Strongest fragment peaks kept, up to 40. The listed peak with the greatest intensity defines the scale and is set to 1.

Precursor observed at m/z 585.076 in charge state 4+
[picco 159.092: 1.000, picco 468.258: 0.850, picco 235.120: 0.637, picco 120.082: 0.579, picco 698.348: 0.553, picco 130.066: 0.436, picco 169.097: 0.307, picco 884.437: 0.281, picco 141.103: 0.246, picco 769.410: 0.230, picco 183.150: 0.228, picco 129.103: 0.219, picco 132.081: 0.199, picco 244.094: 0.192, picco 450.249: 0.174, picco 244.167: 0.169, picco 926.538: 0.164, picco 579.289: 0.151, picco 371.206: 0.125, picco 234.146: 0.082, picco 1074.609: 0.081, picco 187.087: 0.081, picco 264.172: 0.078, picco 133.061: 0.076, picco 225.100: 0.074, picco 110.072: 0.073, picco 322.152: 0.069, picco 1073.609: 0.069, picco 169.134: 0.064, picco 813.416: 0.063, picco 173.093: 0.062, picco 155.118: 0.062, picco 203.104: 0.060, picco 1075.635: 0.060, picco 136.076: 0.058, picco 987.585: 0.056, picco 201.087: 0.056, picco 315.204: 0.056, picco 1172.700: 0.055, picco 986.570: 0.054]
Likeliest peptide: APLSKVRLVDAGFVWTEPHSK (90%)
PTMs: none; Monoisotopic mass: 2336.2641 Da; Share of listed intensity explained: 71%; From protein: 60S ribosomal export protein NMD3 (NMD3, Q96D46); Protein positions: 88-108
Peak identities: 159.092: imm. W; 468.258: y4; 235.120: internal PH; 120.082: imm. F; 698.348: y6; 169.097: b2; 884.437: y7; 141.103: a2; 129.103: y1-H2O; 244.094: internal DAG; 450.249: y4-H2O; 579.289: y5-H2O; 371.206: y3; 234.146: y2; 264.172: b3-H2O; 225.100: internal HS; 110.072: imm. H; 322.152: internal PHS; 315.204: internal SKV

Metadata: Origin (species): Homo sapiens. Protease: trypsin. MS/MS fragmentation: HCD.